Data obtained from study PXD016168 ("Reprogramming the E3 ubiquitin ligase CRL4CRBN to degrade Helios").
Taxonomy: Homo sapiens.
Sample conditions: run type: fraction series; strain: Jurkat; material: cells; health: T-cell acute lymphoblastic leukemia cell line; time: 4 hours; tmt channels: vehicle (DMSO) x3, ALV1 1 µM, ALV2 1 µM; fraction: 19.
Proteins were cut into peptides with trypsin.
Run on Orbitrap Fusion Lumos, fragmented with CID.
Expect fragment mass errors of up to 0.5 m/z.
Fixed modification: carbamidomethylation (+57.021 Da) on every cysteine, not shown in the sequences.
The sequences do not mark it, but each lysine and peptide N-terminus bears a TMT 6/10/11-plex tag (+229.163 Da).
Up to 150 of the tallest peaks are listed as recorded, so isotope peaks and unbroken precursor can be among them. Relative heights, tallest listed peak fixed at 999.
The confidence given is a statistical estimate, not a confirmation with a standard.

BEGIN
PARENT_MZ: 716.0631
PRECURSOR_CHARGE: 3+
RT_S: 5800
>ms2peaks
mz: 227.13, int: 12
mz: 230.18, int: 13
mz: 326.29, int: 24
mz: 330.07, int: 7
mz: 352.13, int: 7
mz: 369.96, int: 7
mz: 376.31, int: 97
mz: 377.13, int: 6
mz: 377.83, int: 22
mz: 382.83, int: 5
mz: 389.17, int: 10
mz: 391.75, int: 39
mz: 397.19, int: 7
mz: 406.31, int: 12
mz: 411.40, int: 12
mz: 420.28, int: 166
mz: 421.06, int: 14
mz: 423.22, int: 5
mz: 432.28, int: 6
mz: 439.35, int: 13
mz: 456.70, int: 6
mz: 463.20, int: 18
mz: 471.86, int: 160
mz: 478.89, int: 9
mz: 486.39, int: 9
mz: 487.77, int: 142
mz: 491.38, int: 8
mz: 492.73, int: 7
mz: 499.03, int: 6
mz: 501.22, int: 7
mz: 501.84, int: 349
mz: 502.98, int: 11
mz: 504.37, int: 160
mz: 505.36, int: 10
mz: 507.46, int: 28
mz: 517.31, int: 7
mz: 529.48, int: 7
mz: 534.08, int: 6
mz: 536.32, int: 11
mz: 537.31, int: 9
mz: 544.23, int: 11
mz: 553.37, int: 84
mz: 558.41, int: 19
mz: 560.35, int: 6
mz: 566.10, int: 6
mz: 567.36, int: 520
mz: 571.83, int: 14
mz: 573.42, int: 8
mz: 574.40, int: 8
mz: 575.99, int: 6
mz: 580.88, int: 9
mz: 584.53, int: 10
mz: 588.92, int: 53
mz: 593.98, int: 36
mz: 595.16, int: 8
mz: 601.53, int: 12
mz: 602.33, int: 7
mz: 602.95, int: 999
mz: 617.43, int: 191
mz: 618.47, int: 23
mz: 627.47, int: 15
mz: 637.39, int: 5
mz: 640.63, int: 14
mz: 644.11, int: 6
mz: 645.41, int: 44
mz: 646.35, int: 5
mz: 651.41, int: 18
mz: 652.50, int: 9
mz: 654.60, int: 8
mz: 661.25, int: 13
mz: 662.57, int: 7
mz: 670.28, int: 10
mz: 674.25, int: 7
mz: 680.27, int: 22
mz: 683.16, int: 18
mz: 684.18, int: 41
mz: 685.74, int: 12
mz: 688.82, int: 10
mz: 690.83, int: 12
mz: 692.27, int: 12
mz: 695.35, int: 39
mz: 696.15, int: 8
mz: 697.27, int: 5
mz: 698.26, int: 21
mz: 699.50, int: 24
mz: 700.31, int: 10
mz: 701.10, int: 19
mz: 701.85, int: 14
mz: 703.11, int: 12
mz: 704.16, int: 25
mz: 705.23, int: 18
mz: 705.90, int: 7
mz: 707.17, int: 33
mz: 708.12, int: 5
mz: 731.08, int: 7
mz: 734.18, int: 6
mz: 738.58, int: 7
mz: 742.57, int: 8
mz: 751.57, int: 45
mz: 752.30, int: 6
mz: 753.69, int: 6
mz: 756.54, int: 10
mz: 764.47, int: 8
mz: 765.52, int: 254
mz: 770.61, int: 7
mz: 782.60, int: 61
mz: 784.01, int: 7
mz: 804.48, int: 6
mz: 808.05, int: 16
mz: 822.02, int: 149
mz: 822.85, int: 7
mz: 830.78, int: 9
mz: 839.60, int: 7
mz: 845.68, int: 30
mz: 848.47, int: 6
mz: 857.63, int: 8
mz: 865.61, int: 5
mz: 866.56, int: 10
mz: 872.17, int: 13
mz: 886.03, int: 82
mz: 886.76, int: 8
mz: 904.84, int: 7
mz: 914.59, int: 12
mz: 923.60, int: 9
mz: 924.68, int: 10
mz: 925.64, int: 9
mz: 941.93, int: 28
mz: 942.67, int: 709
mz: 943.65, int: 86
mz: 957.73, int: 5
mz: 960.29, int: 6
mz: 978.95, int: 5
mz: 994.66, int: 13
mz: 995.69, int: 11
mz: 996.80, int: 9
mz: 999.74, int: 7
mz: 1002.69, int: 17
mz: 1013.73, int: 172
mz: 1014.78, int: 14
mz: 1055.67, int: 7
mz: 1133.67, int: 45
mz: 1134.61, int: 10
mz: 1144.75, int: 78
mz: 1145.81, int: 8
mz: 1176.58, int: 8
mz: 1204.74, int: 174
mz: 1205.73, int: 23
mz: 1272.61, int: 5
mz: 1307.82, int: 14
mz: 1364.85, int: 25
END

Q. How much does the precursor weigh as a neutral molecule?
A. Neutral mass: 2145.167 Da; formula: (m/z − 1.00728) × 3.

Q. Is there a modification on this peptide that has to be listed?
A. Modifications to report: none.

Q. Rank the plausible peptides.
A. ASVGTHGYMAPEVLQK - near certain

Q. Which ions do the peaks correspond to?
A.
- 376.31: y1
- 377.13: y1 iso1
- 391.75: b6++
- 420.28: b7++
- 471.86: y6++
- 501.84: b8++
- 504.37: y2
- 505.36: y2 iso1
- 507.46: y7++
- 567.36: b9++
- 593.98: b10-H2O++
- 602.95: b10++
- 617.43: y3 or a5
- 645.41: b5
- 646.35: b5 iso1
- 699.50: y4-NH3
- 700.31: y4-NH3 iso1
- 707.17: b12-H2O++
- 751.57: y11++
- 765.52: b13++
- 782.60: b6
- 845.68: y5
- 886.03: b15++
- 942.67: y6
- 943.65: y6 iso1
- 1013.73: y7
- 1014.78: y7 iso1
- 1133.67: b9
- 1134.61: b9 iso1
- 1144.75: y8
- 1145.81: y8 iso1
- 1204.74: b10
- 1205.73: b10 iso1
- 1364.85: y10

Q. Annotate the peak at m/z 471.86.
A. m/z 471.86 corresponds to y6++, i.e. the last 6 residues (PEVLQK), charge 2+.